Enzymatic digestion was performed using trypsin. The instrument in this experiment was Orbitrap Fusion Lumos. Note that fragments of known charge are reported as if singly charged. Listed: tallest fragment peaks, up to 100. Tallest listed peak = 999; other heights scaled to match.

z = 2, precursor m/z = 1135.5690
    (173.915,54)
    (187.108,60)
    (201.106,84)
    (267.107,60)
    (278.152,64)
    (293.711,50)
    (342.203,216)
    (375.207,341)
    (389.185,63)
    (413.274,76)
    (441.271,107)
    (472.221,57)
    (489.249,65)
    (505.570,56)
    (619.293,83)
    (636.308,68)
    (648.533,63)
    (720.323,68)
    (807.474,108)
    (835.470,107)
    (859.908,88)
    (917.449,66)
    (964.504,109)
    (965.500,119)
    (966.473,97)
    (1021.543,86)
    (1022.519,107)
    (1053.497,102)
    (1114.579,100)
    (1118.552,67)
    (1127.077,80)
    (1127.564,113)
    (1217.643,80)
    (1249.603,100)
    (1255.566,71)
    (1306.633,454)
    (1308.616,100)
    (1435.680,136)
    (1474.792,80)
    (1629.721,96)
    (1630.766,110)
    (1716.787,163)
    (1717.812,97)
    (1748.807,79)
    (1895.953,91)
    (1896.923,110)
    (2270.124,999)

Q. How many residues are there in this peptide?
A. 21 residues in total.

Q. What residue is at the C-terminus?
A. K, lysine.

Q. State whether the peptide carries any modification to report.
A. Yep: carbamidomethylation on C16.

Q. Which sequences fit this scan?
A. LLDVLSGHEGPVSGLC(+57.02)FNPMK
Confidence: 99%

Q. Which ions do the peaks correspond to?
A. internal VS (187.11), internal HE (267.11), y2 (278.15), b3 (342.20), y3 (375.21), a4 (413.27), b4 (441.27), y4-NH3 (472.22), y4 (489.25), y5-NH3 (619.29), y5 (636.31), a8 (807.47), b8 (835.47), b9 (964.50), b9 isotope (965.50), b10 (1021.54), y9 (1053.50), precursor-NH3(2+) (1127.08), b12 (1217.64), y11 (1249.60), y12 (1306.63), y13 (1435.68), b15 (1474.79), y15 (1629.72), y16 (1716.79), b18 (1895.95), precursor (2270.12)